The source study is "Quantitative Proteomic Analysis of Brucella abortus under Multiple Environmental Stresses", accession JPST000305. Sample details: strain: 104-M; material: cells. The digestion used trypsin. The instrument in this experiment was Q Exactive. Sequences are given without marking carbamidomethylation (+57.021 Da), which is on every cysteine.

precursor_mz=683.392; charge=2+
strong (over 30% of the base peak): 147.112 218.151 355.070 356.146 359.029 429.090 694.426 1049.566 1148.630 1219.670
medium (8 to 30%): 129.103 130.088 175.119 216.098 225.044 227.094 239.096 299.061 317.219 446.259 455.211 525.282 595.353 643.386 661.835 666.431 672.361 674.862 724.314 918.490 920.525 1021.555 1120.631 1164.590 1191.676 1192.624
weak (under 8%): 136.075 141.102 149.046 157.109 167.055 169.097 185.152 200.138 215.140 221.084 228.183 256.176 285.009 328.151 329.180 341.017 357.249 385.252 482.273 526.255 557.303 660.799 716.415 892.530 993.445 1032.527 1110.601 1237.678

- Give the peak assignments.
  y_1-H2O = 129.103, y_1-NH3 = 130.088, y_1 = 147.112, y_2-H2O = 200.138, y_2 = 218.151, a_2 = 228.183, b_2 = 256.176, y_3 = 317.219, internal PEE = 356.146, y_4 = 446.259, internal VPEE = 455.211, b_4 = 482.273, b_9 2+ = 525.282, internal PEEVA = 526.255, y_5-H2O = 557.303, b_5 = 595.353, a_6 = 666.431, y_6 = 672.361, b_6 = 694.426, a_8 = 892.530, b_8 = 920.525, b_9-NH3 = 1032.527, b_9 = 1049.566, y_10 = 1110.601, a_10 = 1120.631, b_10 = 1148.630, y_11-H2O = 1191.676, y_11-NH3 = 1192.624, b_11 = 1219.670

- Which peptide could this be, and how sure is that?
  RVPELVPEEVAK (very high, 99%)

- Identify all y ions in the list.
  y1, y2, y3, y4, y6 and y10.